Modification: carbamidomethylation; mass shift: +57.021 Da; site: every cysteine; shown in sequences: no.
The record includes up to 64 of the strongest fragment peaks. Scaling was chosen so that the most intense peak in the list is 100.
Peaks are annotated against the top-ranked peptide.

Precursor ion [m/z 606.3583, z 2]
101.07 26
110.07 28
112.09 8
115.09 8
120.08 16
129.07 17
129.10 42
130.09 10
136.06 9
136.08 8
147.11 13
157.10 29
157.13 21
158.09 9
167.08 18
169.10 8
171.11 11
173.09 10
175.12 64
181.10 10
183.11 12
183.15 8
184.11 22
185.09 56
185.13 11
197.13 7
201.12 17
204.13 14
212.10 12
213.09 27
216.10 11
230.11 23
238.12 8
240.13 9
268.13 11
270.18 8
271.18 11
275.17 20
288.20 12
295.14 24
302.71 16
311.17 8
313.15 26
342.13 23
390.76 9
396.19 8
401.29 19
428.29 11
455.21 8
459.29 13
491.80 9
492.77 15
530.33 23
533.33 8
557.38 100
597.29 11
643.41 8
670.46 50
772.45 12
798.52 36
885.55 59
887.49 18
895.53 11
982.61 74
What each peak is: y(1) +R at 175.12, y(2) +L at 288.20, y(3) +I at 401.29, y(5) +GV at 557.38, y(6) +I at 670.46, y(7) +Q at 798.52, y(8) +S at 885.55, y(9) +P at 982.61, y(9) 2+ at 491.80, b(2) +GA at 129.07, b(3) +T at 230.11, y(1)-NH3 at 158.09, y(2)-NH3 at 271.18, y(10)-H2O 2+ at 533.33, b(3)-H2O at 212.10, b(5)-H2O at 396.19, a(2) at 101.07, int GV-CO at 129.10, int GV at 157.10, int PS-H2O at 167.08, int IG at 171.11, int AT at 173.09, int PS at 185.09, int SQ at 216.10, int IGV at 270.18, int PSQ-H2O at 295.14, int PSQ at 313.15, imm(R-NH3) at 112.09
Leading candidate: GATPSQIGVILR (prob. 0.99)
Mods: none
Formula: C53H94N16O16
Theoretical neutral mass: 1210.7034 Da
Precursor mass error: -1.1 ppm
Bonds covered: 9 of 11
Protein match: 40S ribosomal protein S13 (NCU03038, Q7SDH0)
Organism: Neurospora crassa
Neutral mass: 1210.702 Da
Order taken from the database: G1-A2, G8-V9

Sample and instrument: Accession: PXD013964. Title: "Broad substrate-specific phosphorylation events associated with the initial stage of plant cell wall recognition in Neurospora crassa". The sample was sourced from Neurospora crassa. Sample details: strain: FGSC 2489; genotype: wild type; medium: Vogel's salts, pre-grown on 2% sucrose; treatment: glucomannodextrins; dose: 2 mM; time: 2 minute; extract: IMAC phosphopeptide enrichment. The digestion used trypsin. The mass spectrometer was Q Exactive.